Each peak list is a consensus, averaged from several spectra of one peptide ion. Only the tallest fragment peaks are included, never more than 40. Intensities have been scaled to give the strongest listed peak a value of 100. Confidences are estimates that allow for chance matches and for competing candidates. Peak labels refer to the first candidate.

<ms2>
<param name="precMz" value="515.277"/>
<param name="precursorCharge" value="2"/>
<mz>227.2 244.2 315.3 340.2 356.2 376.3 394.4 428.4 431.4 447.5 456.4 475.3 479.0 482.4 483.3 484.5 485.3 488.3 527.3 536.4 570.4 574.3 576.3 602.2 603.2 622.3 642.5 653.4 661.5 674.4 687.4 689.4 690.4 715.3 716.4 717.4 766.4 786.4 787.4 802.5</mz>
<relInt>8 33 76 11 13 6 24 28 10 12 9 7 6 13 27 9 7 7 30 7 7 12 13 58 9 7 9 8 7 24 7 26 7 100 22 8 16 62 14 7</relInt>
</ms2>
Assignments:
244.2 y2 +PK
315.3 y3 +A
428.4 y4 +L
527.3 y5 +V
674.4 y6 +M[Oxidation]
394.4 y7++ +I
356.2 b3 +Q[Gln->pyro-Glu]MI
602.2 b5 +M[Oxidation]V
715.3 b6 +L
786.4 b7 +A
227.2 y2-NH3
475.3 a4
574.3 a5
687.4 a6
603.2 b5 isotope
716.4 b6 isotope
Proposed peptide: Q[Gln->pyro-Glu]MIM[Oxidation]VLAPK - 99%
Mods: cyclisation to pyroglutamate on Q1 and oxidation on M4
Calculated mass: 1028.5399 Da
Share of listed intensity explained: 67%
Bond coverage: 6 of 8
Protein: Translation initiation factor IF-3 (infC, P0A707)
Species: Escherichia coli

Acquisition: The material is from Escherichia coli. Fragment ions were generated by CID. Fragment masses are of low resolution, good to about 0.5 m/z.